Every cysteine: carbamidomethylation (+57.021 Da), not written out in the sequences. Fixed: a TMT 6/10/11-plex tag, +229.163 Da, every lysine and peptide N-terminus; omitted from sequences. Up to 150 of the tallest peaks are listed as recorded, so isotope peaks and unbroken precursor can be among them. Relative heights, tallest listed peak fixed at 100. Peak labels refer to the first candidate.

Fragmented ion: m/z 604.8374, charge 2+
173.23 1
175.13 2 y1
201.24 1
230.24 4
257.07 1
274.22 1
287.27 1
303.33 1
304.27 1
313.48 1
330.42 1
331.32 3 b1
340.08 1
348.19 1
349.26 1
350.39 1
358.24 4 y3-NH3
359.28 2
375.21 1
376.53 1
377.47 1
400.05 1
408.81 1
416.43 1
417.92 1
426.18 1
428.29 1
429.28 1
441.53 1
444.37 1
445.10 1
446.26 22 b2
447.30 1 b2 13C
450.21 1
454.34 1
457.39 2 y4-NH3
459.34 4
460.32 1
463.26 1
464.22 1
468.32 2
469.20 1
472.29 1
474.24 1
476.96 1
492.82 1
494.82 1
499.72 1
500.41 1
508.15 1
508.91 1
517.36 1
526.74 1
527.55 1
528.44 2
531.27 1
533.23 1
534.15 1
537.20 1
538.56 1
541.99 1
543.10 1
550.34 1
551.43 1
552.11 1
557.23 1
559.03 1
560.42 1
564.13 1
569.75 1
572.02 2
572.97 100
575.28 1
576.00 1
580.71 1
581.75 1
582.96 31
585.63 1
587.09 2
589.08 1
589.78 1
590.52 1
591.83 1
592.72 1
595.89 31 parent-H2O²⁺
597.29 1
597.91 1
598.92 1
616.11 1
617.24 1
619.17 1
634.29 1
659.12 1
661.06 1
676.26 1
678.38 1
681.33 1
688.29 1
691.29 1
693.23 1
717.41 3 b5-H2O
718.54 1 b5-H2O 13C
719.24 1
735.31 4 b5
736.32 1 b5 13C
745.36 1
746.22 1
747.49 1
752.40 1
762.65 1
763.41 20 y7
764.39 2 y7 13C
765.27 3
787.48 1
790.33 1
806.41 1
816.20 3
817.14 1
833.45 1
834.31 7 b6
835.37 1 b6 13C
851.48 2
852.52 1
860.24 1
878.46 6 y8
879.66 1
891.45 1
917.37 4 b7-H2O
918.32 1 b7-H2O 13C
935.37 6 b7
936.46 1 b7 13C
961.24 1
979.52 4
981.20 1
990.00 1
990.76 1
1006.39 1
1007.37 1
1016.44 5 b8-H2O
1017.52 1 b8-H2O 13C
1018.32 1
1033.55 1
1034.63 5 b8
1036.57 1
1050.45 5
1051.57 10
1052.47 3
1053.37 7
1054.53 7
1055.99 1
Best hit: TDSTTVTVR - 99%
Molecular formula: C47[13C]4H90N13[15N]O19 | Error: -0.7 ppm | Backbone bonds with an ion: 6 of 8 | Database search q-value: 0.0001 | Order taken from the database: S3-T5

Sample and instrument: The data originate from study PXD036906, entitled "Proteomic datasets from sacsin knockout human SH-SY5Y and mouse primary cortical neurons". Species sampled: Mus musculus. Enzyme used for proteolysis: trypsin. Peptide fragmentation: CID. Fragment tolerance: 0.5 m/z.